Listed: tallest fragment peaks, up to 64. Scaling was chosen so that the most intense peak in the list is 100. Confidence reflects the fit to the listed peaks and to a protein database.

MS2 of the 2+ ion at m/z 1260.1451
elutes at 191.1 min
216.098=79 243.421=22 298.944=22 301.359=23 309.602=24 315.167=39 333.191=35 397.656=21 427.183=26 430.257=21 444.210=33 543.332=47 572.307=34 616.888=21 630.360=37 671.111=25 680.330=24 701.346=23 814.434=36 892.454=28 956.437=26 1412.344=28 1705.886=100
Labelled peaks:
333.191 y2+
543.332 y4+
630.360 y5+
892.454 y7+
1705.886 y14+
216.098 b2+
315.167 b3+
444.210 b4+
701.346 b7+
814.434 b8+
427.183 b4-NH3+
572.307 PVFLD internal
Top hit: TNVEVTGLPVFLDLEFDSPIWK
Confidence: good
Monoisotopic mass: 2518.2995 Da
Share of listed intensity explained: 67%
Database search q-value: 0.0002
Protein: Hydrogenase/sulfur reductase, beta subunit (hydB-1, Q8KB98)

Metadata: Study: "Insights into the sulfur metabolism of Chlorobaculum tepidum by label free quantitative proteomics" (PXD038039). Sample species: Chlorobaculum tepidum TLS. Conditions of this sample: material: whole cell lysate; time: 40 hours post incubation. Proteins were cut into peptides with trypsin. Note that fragmentation was by HCD.